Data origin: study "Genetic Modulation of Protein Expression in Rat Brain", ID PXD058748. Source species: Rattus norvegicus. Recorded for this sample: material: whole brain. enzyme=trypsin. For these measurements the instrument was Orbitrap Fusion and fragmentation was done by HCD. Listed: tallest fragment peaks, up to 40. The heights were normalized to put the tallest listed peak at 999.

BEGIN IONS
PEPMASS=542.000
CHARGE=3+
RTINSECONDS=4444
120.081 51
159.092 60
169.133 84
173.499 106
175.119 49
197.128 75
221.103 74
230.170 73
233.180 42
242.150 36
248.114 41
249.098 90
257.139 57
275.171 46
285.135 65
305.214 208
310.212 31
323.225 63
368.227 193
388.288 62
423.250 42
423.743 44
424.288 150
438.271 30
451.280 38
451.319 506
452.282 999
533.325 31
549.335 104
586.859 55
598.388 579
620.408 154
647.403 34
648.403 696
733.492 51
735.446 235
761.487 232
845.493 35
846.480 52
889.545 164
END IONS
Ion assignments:
mz,ion
451.319,y1
598.388,y2
735.446,y3
368.227,y3^2
586.859,y7^2
452.282,b1
549.335,b2
648.403,b3
761.487,b4
889.545,b5
845.493,y4-18
846.480,y4-17
423.743,y4-17^2
424.288,a1
620.408,a3
733.492,a4
169.133,int PV-28
197.128,int PV
242.150,int IQ
257.139,int HF-28
285.135,int HF
310.212,int PVI
438.271,int PVIQ
120.081,Imm-F
305.214,cleaved tag
Peptide: (tmtpro)-FPVIQHFK(tmtpro), 99%
PTMs: a TMTpro tag on the N-terminus and a TMTpro tag on K8 | Molecular formula: C67[13C]14H124N14[15N]4O16 | Explained intensity: 85% | Species: Rattus norvegicus